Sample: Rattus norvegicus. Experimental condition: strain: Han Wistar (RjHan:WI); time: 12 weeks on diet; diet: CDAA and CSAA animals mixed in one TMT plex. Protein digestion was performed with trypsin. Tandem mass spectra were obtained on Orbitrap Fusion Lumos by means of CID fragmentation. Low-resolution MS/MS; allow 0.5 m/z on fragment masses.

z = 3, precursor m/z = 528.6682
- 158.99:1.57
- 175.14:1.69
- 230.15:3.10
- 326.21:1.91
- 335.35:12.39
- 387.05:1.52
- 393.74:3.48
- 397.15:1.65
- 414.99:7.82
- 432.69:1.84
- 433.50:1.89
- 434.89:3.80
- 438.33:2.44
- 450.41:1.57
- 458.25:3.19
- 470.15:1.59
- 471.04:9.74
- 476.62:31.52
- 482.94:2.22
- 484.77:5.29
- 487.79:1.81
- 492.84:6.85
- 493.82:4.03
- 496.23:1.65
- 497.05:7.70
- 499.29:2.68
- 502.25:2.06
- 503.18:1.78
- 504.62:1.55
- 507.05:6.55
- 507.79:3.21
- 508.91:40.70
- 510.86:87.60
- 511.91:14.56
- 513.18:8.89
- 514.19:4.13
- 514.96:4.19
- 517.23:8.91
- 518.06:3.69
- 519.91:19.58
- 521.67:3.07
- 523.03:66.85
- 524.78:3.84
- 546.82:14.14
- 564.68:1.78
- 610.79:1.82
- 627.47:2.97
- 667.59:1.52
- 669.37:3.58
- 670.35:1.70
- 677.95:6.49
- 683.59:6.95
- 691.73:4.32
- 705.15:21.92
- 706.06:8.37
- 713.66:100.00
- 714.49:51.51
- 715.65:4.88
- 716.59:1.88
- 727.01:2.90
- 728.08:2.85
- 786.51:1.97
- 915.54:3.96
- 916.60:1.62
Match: (tmt)-K(tmt)AQEHK(tmt)R
How sure: likely, 75%
Next best: other (long shot, 25%)
Observed mass: 1582.983 Da
Interpreted peaks: y3 = 669.37; y3++ = 335.35; y6++ = 499.29; b3++ = 393.74; b4 = 915.54; b4++ = 458.25; b6++ = 705.15; b6+++ = 471.04; p-H2O+++ = 523.03; y3 iso1 = 670.35; b4 iso1 = 916.60